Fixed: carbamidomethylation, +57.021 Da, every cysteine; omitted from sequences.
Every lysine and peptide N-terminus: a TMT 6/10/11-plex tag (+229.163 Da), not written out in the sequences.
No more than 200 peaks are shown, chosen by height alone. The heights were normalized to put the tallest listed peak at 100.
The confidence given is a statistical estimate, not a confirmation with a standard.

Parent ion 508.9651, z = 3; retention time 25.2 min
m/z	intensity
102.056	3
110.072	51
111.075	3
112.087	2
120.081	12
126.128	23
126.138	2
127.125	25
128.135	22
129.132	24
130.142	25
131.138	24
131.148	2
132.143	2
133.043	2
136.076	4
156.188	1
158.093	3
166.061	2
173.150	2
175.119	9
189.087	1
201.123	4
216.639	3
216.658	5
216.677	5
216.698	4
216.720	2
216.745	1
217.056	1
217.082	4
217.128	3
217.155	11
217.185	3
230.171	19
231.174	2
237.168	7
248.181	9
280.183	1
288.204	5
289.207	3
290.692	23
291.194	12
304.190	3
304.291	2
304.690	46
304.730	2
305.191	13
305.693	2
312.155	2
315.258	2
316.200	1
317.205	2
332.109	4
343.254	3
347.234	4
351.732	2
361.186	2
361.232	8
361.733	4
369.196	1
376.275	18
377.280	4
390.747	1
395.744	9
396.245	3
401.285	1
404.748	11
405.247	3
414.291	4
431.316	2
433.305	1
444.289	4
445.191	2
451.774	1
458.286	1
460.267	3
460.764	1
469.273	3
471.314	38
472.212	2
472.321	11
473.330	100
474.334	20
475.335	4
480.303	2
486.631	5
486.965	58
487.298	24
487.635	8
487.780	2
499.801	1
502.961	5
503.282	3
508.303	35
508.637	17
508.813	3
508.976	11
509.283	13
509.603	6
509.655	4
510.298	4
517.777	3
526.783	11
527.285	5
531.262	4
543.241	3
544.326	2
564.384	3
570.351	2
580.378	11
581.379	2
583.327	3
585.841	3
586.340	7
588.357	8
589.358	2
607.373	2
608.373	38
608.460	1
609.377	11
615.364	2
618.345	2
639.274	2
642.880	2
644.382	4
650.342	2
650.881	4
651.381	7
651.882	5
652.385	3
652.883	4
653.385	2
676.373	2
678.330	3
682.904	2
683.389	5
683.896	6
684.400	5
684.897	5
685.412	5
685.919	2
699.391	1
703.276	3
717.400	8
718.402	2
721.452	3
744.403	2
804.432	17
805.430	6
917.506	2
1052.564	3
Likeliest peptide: LAGHLSEDPK
Probability correct: 99%
Mods: only the fixed ones
Formula: C62[13C]8H115N15[15N]2O20
Error: +1.4 ppm
Intensity explained: 60%
Protein match: Sulfhydryl oxidase (Qsox2, D3ZP13)
Residues: 559-568
Peaks accounted for: 473.33 = y2, 110.07 = H immonium, 304.69 = b4++, 471.31 = b3, 608.37 = b4, 130.14 = reporter, 127.13 = reporter, 131.14 = reporter, 129.13 = reporter, 126.13 = reporter, 128.14 = reporter, 474.33 = y2 isotope, 230.17 = whole tag, 376.28 = y1, 804.43 = y5, 305.19 = b4++ isotope, 472.32 = b3 isotope, 404.75 = b6++, 580.38 = a4, 609.38 = b4 isotope, 526.78 = b8++, 395.74 = b6-H2O++, 588.36 = y3, 361.23 = b5++, 717.40 = y4, 237.17 = y2++, 805.43 = y5 isotope, 502.96 = prec-H2O+++, 527.29 = b8++ isotope, 414.29 = b2, 332.11 = int(SED), 217.08 = int(SE), 475.34 = y2 2nd isotope, 361.73 = b5++ isotope, 201.12 = int(LS), 377.28 = y1 isotope, 460.27 = b7-H2O++, 517.78 = b8-H2O++, 396.25 = b6-H2O++ isotope, 469.27 = b7++, 343.25 = b1, 102.06 = E immonium, 405.25 = b6++ isotope, 721.45 = b5, 1052.56 = b8, 111.08 = H immonium isotope, 581.38 = a4 isotope, 231.17 = whole tag isotope, 315.26 = a1, 445.19 = int(LSED), 718.40 = y4 isotope, 589.36 = y3 isotope, 131.15 = reporter, 305.69 = b4++ 2nd isotope, 570.35 = y3-H2O, 132.14 = reporter isotope, 699.39 = y4-H2O, 460.76 = b7-H2O++ isotope, 189.09 = int(SE-CO)
Probably mixed in: GDEFFCAHCR, charge 3, m/z 509.90; its peaks: 175.12 = y1, 472.21 = y3, 531.26 = b3, 678.33 = b4, 703.28 = y5

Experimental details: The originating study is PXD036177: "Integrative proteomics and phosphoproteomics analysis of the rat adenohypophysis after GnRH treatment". The sample originates from Rattus norvegicus. The sample: material: adenohypophysis; multiplexed conditions: negative control and GnRH (gonadorelin) treated. Digest: trypsin. Run on Q Exactive HF, fragmented with HCD.